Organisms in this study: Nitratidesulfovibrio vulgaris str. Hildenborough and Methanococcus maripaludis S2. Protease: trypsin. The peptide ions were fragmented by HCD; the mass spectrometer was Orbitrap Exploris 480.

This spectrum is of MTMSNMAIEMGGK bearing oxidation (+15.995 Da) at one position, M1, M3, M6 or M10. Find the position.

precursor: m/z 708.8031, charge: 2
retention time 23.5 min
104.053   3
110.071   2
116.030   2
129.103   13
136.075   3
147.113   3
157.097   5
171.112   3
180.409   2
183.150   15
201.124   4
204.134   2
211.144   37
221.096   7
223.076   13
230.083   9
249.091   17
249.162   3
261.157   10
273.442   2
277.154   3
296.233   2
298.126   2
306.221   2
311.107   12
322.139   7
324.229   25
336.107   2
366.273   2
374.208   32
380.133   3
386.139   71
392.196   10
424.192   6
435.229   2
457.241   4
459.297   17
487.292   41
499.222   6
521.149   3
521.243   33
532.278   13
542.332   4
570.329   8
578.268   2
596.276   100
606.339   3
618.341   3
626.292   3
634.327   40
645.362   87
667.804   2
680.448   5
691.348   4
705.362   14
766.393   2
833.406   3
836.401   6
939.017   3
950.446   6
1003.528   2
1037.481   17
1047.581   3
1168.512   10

The site is M1: M[+15.9949]TMSNMAIEMGGK. On the basis of b_2 at 249.091 and y_11 at 1168.512, the site that fits is M1, not M3. There is a fit between b_2 at 249.091, y_10 at 1037.481 and y_11 at 1168.512 and M1, and none between b_2 at 249.091, y_10 at 1037.481 and y_11 at 1168.512 and M6. b_2 at 249.091, y_5 at 521.243 and y_6 at 634.327: consistent with M1, not with M10.

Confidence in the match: 99%
Fragment matches: 104.05 (immonium M); 129.10 (y_1-H2O); 147.11 (y_1); 204.13 (y_2); 221.10 (a_2); 249.09 (b_2); 261.16 (y_3); 380.13 (b_3); 392.20 (y_4); 521.24 (y_5); 626.29 (y_12-H2O++); 634.33 (y_6); 705.36 (y_7); 836.40 (y_8); 950.45 (y_9); 1037.48 (y_10); 1168.51 (y_11)